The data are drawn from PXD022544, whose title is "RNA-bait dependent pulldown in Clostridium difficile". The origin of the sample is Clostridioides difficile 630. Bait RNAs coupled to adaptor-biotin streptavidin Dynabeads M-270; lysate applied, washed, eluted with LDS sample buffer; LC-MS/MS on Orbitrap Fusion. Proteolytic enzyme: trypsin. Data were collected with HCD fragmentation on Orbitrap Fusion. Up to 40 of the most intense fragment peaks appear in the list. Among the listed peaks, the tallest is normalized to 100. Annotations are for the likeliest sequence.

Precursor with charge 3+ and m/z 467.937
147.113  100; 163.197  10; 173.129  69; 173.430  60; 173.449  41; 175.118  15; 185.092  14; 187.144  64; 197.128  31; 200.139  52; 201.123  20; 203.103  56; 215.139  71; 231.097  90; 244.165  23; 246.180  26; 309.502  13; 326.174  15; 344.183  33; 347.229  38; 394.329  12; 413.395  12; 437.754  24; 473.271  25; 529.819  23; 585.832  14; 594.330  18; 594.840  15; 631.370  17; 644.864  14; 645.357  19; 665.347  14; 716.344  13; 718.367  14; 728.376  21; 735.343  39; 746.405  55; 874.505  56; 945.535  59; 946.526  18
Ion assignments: y1 +K = 147.113; y2 +V = 246.180; y3 +T = 347.229; y6 +NGI = 631.370; y7 +D = 746.405; y8 +K = 874.505; y8^2+ = 437.754; y9 +A = 945.535; y9^2+ = 473.271; y10^2+ +L = 529.819; y11^2+ +E = 594.330; y12^2+ +T = 644.864; b2 +IT = 215.139; b3 +E = 344.183; y11-NH3^2+ = 585.832; b2-H2O = 197.128; b3-H2O = 326.174; a2 = 187.144; int TV-CO = 173.129; int AK = 200.139; int TV = 201.123; int TE-CO = 203.103; int TE = 231.097
Peptide matches:
  ITELAKDNGITVK: almost certain
Modified residues: none | Molecular formula: C61H108N16O21 | Theoretical neutral mass: 1400.7875 Da | Share of listed intensity explained: 73% | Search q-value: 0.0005 | Protein match: tRNA N6-adenosine threonylcarbamoyltransferase (tsaD, Q18CP0) | Position in protein: 284-296 | Protein's organism: Clostridioides difficile | Measured neutral mass: 1400.789 Da